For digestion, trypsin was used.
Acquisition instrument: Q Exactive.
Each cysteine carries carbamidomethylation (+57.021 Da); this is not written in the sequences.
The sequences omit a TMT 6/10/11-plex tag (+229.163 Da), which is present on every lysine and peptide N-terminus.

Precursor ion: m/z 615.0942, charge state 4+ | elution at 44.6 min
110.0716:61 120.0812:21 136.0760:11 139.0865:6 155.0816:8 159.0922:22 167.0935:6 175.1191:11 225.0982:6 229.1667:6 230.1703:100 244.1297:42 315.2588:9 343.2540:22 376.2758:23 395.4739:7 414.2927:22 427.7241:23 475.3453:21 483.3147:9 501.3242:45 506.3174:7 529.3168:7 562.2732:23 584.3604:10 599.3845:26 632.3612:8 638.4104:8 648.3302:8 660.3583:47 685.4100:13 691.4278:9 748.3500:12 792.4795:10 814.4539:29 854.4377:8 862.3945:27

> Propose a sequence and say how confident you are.
LASLPEKPSTINWSHYR 99%

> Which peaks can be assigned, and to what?
110.0716 immonium H, 136.0760 immonium Y, 159.0922 immonium W, 175.1191 y1, 225.0982 internal-SH, 230.1703 cleaved tag, 315.2588 a1, 343.2540 b1, 414.2927 b2, 483.3147 b3-18, 501.3242 b3, 562.2732 y4, 584.3604 internal-PEK, 599.3845 b7^2, 691.4278 b9^2, 748.3500 y5, 862.3945 y6

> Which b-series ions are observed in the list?
b1, b2, b3, b7 and b9.

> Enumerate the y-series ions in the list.
y1, y4, y5 and y6.

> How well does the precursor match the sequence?
The mass error is -4.3 ppm, as the calculated m/z is 615.0968.